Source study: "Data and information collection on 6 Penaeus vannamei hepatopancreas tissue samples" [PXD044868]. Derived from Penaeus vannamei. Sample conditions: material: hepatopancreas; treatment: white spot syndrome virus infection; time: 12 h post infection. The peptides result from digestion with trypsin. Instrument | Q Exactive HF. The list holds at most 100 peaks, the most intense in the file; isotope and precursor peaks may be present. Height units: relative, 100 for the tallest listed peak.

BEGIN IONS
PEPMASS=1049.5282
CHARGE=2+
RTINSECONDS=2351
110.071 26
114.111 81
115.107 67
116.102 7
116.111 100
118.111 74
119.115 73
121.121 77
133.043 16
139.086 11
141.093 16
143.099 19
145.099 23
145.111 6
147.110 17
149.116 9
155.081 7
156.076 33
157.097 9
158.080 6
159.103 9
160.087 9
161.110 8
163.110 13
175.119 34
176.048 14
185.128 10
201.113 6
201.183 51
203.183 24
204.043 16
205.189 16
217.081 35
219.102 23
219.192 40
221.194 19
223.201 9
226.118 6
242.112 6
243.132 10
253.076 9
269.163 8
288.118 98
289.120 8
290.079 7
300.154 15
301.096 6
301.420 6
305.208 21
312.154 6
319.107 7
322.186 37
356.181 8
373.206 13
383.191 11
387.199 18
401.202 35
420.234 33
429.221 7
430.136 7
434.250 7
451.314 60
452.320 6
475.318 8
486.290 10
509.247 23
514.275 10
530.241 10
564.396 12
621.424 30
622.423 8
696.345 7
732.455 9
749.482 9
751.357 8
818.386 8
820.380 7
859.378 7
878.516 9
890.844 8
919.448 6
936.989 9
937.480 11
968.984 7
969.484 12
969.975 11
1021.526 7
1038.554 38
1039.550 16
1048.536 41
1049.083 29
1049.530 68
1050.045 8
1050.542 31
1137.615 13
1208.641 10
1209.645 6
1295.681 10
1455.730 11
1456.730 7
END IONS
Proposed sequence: TDALLEC[Carbamidomethyl]SAVC[Carbamidomethyl]EQGLK[iTRAQ8plex], very strong, 99%
Mods: carbamidomethylation on C7, carbamidomethylation on C11 and an iTRAQ 8-plex tag on K16
Monoisotopic mass: 2097.0389 Da
Precursor mass error: +1.4 ppm
Explained intensity: 53%
Bonds covered: 13 of 15
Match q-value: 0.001
From protein: sphingomyelin phosphodiesterase (C7M84_025418, A0A423TY82)
Peak labels: tag reporter (114.111); tag reporter (115.107); tag reporter (116.102); tag reporter (116.111); tag reporter (118.111); tag reporter (119.115); tag reporter (121.121); imm C(cam) (133.043); b2 (217.081); b3 (288.118); b3 iso1 (289.120); int DAL (300.154); int C[Carbamidomethyl]SA-H2O (301.096); int C[Carbamidomethyl]SA (319.107); a4 (373.206); b4-H2O (383.191); b4 (401.202); y1 (451.314); y1 iso1 (452.320); y2 (564.396); y3 (621.424); y3 iso1 (622.423); y4-NH3 (732.455); y4 (749.482); y5 (878.516); y6-NH3 (1021.526); y6 (1038.554); y6 iso1 (1039.550); prec++ (1049.530); y7 (1137.615); y8 (1208.641); y8 iso1 (1209.645); y9 (1295.681); y10 (1455.730); y10 iso1 (1456.730)